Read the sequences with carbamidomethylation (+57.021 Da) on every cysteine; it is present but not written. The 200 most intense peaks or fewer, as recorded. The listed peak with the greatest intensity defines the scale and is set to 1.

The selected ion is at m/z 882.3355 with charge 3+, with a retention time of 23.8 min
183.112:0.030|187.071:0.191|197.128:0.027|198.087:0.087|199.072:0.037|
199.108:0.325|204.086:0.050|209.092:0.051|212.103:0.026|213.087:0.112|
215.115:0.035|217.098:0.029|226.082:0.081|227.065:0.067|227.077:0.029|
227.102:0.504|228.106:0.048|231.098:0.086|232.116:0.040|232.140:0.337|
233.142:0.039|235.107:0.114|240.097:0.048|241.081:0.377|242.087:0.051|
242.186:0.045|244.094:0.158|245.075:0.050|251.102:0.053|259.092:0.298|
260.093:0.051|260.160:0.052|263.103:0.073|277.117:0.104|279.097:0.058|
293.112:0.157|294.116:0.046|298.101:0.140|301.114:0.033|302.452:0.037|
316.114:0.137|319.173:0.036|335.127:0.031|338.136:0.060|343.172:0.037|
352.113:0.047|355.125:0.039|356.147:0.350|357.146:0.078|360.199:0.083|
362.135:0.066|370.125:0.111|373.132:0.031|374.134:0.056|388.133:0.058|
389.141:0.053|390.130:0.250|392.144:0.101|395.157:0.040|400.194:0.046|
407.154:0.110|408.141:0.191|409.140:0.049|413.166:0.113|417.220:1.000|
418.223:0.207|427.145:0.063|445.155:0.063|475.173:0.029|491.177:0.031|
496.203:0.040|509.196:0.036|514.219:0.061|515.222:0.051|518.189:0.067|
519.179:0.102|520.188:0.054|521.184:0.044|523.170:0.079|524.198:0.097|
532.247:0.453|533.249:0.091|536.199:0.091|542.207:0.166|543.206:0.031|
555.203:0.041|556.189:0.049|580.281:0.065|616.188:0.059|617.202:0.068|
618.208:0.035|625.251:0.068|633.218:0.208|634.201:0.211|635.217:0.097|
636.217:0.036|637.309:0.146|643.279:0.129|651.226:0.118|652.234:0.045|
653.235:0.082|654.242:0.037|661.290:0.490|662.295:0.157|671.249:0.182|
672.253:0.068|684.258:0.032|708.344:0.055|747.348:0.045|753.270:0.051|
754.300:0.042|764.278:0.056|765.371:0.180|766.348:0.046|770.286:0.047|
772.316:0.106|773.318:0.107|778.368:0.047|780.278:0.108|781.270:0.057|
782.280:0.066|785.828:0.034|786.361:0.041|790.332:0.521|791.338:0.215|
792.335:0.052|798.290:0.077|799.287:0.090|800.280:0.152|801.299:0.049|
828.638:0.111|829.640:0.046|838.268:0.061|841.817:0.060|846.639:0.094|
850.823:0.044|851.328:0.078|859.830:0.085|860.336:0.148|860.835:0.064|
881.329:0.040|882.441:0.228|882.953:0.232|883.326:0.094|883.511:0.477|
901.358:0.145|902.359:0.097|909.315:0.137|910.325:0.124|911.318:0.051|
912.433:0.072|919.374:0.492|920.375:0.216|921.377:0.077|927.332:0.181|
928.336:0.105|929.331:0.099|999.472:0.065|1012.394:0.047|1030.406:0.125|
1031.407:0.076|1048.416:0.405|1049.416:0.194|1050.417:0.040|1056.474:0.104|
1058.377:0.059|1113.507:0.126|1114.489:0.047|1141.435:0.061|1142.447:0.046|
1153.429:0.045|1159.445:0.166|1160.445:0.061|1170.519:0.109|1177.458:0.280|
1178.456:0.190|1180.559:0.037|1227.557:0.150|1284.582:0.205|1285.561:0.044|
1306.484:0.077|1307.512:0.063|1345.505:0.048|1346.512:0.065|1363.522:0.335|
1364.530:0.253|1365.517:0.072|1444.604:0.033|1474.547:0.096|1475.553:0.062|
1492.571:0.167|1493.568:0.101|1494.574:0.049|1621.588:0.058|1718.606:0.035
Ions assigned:
232.140 y2
360.199 y3
417.220 y4
532.247 y5
661.290 y6
790.332 y7
919.374 y8
1048.416 y9
1177.458 y10
1363.522 y12
1492.571 y13
859.830 y15++
244.094 b2
407.154 b3
536.199 b4
651.226 b5
798.290 b6
927.332 b7
1153.429 b9
215.115 y2-NH3
343.172 y3-NH3
400.194 y4-NH3
643.279 y6-H2O
772.316 y7-H2O
901.358 y8-H2O
1030.406 y9-H2O
1159.445 y10-H2O
1345.505 y12-H2O
1474.547 y13-H2O
850.823 y15-H2O++
851.328 y15-NH3++
226.082 b2-H2O
227.065 b2-NH3
389.141 b3-H2O
390.130 b3-NH3
518.189 b4-H2O
633.218 b5-H2O
634.201 b5-NH3
780.278 b6-H2O
781.270 b6-NH3
909.315 b7-H2O
187.071 internal EG
199.108 internal EP-CO
209.092 internal EP-H2O
227.102 internal EP
231.098 internal EE-CO
235.107 internal DF-CO
241.081 internal EE-H2O
245.075 internal ED
251.102 internal DY-CO
259.092 internal EE
263.103 internal DF
277.117 internal FE
279.097 internal DY
293.112 internal YE
298.101 internal EEG-H2O
301.114 internal DGQ
316.114 internal EEG
338.136 internal EPE-H2O
356.147 internal EPE
370.125 internal EEE-H2O
374.134 internal EDF-H2O
388.133 internal EEE
392.144 internal EDF
408.141 internal DYE
413.166 internal PEEG
445.155 internal EEGE
521.184 internal EDFE
523.170 internal DYED
542.207 internal PEEGE
671.249 internal PEEGEE
228.106 internal EP isotope
233.142 y2 isotope
242.087 internal EE-H2O isotope
260.093 internal EE isotope
294.116 internal YE isotope
357.146 internal EPE isotope
409.140 internal DYE isotope
418.223 y4 isotope
533.249 y5 isotope
543.206 internal PEEGE isotope
652.234 b5 isotope
662.295 y6 isotope
672.253 internal PEEGEE isotope
773.318 y7-H2O isotope
791.338 y7 isotope
792.335 y7 2nd isotope
860.336 y15++ isotope
860.835 y15++ 2nd isotope
902.359 y8-H2O isotope
910.325 b7-H2O isotope
920.375 y8 isotope
921.377 y8 2nd isotope
928.336 b7 isotope
929.331 b7 2nd isotope
1031.407 y9-H2O isotope
1049.416 y9 isotope
1050.417 y9 2nd isotope
1160.445 y10-H2O isotope
1178.456 y10 isotope
1346.512 y12-H2O isotope
1364.530 y12 isotope
1475.553 y13-H2O isotope
1493.568 y13 isotope
1494.574 y13 2nd isotope
Matches:
  QDYEDFEPEEGEEEEEEDGQGR (99%)
Molecular formula: C107H149N27O52; Error: +0.1 ppm; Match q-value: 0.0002; Source protein: Sphingolipid long chain base-responsive protein PIL1 (PIL1, P53252); Location: 276-297; Protein's organism: Saccharomyces cerevisiae; Order not fixed by the main ion series: Q1-D2, P8-E9, G11-E12, G21-R22

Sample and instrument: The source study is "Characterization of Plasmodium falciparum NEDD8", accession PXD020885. Biological source: Saccharomyces cerevisiae. Sample conditions: strain: BY4741; material: anti-HA immunoprecipitate of cell lysate; genotype: rub1 deletion expressing HA-tagged P. falciparum NEDD8; treatment: anti-HA immunoprecipitation; medium: YPD; extract: in-gel tryptic digest. The proteins were cleaved with trypsin. Instrument: Q Exactive HF (fragmentation by HCD).